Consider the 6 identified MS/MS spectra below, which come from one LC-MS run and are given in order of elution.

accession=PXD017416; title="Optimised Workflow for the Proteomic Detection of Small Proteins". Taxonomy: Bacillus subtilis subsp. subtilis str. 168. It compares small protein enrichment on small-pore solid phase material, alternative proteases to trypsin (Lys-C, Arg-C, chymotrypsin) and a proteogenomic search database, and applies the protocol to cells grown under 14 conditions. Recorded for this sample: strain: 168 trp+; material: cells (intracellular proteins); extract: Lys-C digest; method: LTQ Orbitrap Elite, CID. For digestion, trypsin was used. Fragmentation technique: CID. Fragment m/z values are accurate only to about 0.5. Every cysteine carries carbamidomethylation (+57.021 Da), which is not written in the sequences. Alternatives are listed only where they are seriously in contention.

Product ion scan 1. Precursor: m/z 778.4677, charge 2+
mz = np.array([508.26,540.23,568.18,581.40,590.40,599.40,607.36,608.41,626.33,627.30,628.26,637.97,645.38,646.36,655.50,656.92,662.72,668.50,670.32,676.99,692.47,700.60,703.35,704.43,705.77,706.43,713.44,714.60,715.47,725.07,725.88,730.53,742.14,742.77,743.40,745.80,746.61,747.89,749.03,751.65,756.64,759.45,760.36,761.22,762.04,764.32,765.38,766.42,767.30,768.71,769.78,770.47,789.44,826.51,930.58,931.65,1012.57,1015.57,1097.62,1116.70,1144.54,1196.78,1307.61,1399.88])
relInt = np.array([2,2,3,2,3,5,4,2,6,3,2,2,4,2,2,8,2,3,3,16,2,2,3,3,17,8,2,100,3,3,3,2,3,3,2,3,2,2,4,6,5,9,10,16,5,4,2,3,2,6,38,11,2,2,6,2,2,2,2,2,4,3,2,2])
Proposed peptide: RAVIGESIGTIVRGK
Confidence: 0.99
Alternatives: none in contention
Elemental formula: C67H122N22O20
Monoisotopic mass: 1554.9206 Da
Intensity explained: 26%
Bond coverage: 8 of 14
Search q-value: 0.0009
Organism: Bacillus subtilis
Residues the ladder does not order: A2-I4, G5-E6, S7-I8, G9-I11
Peak identities:
626.33,b6
627.30,b6 13C
655.50,y6-H2O
676.99,b13++
705.77,b14++
730.53,y7
769.78,precursor-H2O++
930.58,y9
931.65,y9 13C
1097.62,b11
1116.70,y11
1196.78,b12
1399.88,y14

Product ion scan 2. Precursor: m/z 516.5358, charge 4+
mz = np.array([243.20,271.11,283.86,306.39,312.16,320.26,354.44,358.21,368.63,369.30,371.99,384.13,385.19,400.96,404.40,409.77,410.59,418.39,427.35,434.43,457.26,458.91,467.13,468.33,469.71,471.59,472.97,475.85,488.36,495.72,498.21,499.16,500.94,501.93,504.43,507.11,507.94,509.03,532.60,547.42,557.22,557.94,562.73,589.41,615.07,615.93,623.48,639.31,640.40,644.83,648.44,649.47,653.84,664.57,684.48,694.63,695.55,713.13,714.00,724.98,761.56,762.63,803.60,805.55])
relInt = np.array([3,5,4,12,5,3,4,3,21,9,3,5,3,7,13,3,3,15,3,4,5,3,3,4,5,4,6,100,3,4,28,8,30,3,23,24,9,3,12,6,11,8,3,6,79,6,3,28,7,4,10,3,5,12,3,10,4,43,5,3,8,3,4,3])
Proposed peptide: AGHPYIPVDLSIPSERIAK
Confidence: 0.90
Alternatives: none in contention
Elemental formula: C94H151N25O27
Monoisotopic mass: 2062.1211 Da
Intensity explained: 56%
Bond coverage: 5 of 18
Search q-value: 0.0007
Organism: Bacillus subtilis
Residues the ladder does not order: A1-I6, S11-K19
Peak identities:
368.63,b7++
418.39,b8++
475.85,b9++ or y13+++
498.21,a5
500.94,y9++
532.60,b10++
557.22,y10++
615.07,y11++
639.31,b6
640.40,b6 13C
664.57,y12++
713.13,y13++

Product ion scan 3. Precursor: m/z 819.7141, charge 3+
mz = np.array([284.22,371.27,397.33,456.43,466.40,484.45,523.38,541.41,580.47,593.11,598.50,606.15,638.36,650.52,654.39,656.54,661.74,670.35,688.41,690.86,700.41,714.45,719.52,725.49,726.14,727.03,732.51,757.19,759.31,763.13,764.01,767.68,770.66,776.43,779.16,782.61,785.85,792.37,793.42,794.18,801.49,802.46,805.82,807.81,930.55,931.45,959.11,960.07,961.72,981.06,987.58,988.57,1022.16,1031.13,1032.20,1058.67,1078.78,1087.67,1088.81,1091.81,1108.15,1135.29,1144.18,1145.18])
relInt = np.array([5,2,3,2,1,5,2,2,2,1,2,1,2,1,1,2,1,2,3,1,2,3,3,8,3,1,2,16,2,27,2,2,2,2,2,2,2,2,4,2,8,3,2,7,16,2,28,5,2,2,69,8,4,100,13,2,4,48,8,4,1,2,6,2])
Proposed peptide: GIILSGGPNSVYDENSFRCDEK
Confidence: 0.90
Alternatives: none in contention
Elemental formula: C104H161N29O38S
Monoisotopic mass: 2456.1278 Da
Intensity explained: 72%
Bond coverage: 7 of 21
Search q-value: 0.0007
Organism: Bacillus subtilis
Residues the ladder does not order: G1-I2, P8-D20, E21-K22
Peak identities:
284.22,b3
397.33,b4
484.45,b5
523.38,b6-H2O
541.41,b6
725.49,y19+++
757.19,y20-H2O+++
763.13,y20+++
793.42,b16-H2O++
930.55,y15++
959.11,y16++
987.58,y17++
1031.13,y18++
1087.67,y19++
1091.81,b20++
1144.18,y20++

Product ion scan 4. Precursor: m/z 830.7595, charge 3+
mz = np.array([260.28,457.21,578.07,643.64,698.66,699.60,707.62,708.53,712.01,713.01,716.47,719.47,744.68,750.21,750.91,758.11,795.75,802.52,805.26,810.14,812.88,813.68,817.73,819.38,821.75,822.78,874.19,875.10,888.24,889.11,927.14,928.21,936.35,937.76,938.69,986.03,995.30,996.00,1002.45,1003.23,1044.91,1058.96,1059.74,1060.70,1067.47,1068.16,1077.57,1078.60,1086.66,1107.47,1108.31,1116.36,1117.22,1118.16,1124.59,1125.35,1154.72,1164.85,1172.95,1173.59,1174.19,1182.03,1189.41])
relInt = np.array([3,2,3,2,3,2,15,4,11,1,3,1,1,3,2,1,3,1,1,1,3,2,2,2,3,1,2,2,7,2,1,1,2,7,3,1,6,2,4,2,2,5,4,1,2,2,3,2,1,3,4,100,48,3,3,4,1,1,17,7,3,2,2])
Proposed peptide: IEDYVVENDRRNSAIPMLDLK
Confidence: 0.99
Alternatives: none in contention
Elemental formula: C107H176N30O36S
Monoisotopic mass: 2489.2584 Da
Intensity explained: 49%
Bond coverage: 6 of 20
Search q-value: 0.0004
Organism: Bacillus subtilis
Residues the ladder does not order: I1-E2, Y4-D9, R10-I15, P16-D19
Peak identities:
260.28,y2
707.62,y12++
712.01,y18+++
716.47,y6
888.24,b15++
1067.47,y18++
1077.57,b9
1078.60,b9 13C
1116.36,b19++
1124.59,y19++
1172.95,b20++

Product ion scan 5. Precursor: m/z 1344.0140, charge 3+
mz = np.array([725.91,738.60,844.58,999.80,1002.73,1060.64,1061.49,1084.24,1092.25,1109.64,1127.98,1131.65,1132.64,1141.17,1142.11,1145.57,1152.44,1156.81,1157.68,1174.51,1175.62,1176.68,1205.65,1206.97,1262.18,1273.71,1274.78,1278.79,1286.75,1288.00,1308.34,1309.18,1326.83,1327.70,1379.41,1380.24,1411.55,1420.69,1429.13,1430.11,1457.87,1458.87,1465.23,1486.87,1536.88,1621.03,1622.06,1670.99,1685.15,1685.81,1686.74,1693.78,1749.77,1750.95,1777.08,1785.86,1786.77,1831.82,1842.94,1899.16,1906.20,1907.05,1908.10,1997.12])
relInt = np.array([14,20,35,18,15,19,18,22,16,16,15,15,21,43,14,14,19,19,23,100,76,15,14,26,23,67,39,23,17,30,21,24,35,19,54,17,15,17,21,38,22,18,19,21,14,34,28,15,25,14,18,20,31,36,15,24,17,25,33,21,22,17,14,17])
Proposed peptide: VIGVGGGGNNAVNRM(ox)IENEVQGVEYIAVNTDAQALNLSK
Confidence: 0.90
Alternatives: none in contention
Elemental formula: C170H281N51O60S
Monoisotopic mass: 4029.0226 Da
Intensity explained: 52%
Bond coverage: 15 of 38
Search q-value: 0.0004
Organism: Bacillus subtilis
Residues the ladder does not order: V1-G8, N9-N13, R14-N18, E19-V20, G22-V23, I26-A27, T30-D31, A32-Q33, A34-L35, N36-L37, S38-K39
Peak identities:
844.58,y8
1060.64,y10
1109.64,b13
1131.65,y21++
1141.17,b23++
1145.57,y31+++
1157.68,y11-NH3
1174.51,y11
1175.62,y11 13C
1205.65,b24++
1273.71,y12
1274.78,y12 13C
1379.41,b27++
1429.13,b28++
1457.87,y14
1458.87,y14 13C
1621.03,y15
1622.06,y15 13C
1693.78,b33++
1749.77,y16
1750.95,y16 13C
1785.86,b35++
1899.16,b37++
1906.20,y18
1907.05,y18 13C
1997.12,b20

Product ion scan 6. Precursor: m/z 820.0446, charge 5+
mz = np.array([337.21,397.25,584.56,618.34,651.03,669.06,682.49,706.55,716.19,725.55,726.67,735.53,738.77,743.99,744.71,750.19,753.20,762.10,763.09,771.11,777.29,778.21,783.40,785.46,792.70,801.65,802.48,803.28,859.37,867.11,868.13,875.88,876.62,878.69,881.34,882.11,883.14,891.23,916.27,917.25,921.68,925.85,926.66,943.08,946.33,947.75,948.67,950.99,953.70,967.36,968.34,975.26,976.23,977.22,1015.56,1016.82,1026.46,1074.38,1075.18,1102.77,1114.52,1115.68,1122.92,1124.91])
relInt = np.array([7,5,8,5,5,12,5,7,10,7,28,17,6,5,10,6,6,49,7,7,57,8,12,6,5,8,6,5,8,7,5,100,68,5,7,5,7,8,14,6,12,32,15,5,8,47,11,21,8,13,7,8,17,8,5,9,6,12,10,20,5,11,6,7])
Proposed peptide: ALIVTADANEAVALSARNIPGVTVVEANGINVLDVVNHEK
Confidence: 0.90
Alternatives: none in contention
Elemental formula: C178H299N51O59
Monoisotopic mass: 4095.1964 Da
Intensity explained: 23%
Bond coverage: 7 of 39
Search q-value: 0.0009
Organism: Bacillus subtilis
Residues the ladder does not order: A1-V4, T5-I19, P20-V22, T23-V24, V25-N28, G29-V32, L33-D34, V35-K40
Peak identities:
397.25,b4
669.06,y12++
725.55,y6
875.88,y16++
947.75,b19++
953.70,y8
1074.38,b22++
1115.68,b23-H2O++